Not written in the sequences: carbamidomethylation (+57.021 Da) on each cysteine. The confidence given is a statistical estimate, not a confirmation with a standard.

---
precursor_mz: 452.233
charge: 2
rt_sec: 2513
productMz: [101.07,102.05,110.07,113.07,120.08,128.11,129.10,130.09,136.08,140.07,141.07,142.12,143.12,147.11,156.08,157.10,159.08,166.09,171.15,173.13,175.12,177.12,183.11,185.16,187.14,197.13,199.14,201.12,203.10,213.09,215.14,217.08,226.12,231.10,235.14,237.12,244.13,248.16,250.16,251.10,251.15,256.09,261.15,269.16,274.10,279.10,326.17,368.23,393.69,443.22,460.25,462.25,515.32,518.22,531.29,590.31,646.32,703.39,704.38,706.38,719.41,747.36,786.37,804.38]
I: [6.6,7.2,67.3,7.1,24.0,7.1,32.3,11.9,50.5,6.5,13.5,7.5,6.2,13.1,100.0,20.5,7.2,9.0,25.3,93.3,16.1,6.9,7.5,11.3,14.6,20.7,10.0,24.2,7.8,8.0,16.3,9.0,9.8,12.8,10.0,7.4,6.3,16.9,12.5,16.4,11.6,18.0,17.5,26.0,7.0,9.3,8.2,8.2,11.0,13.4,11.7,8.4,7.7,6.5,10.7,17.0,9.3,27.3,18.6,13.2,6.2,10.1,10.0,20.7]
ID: VGTDYVLH
Est. probability: 99%
PTMs: none
Intensity explained: 41%
Bonds covered: 7 of 7
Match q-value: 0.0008
Organism: Brugia malayi
Cleavage: one end was not made by the enzyme
Order taken from the database: none
Ion assignments: y1 at 156.08 | imm(H) at 110.07 | imm(Y) at 136.08 | a2 at 129.10 | y2 at 269.16 | y7 at 804.38 | b2 at 157.10 | internal GTD-H2O at 256.09 | parent-H2O^2 at 443.22 | y2-H2O at 251.15 | y7-H2O^2 at 393.69 | y4 at 531.29 | y6 at 747.36 | y7-H2O at 786.37 | y5 at 646.32 | y3 at 368.23 | internal GTD at 274.10 | b5-H2O at 518.22

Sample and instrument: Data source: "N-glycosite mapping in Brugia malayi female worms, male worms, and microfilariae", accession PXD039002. The specimen is from Brugia malayi. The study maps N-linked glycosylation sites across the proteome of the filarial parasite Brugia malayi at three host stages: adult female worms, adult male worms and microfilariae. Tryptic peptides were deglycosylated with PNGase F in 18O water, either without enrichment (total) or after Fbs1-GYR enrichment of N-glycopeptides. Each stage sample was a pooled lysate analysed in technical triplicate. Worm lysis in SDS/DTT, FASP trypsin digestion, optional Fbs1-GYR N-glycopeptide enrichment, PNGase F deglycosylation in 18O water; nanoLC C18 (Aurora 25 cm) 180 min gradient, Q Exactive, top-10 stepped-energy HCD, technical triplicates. Experimental condition: material: microfilariae; time: microfilariae; treatment: PNGase F deglycosylation in 18O water; extract: total tryptic peptides (no enrichment). Proteolysis was carried out with trypsin. Data were collected with HCD fragmentation on Q Exactive.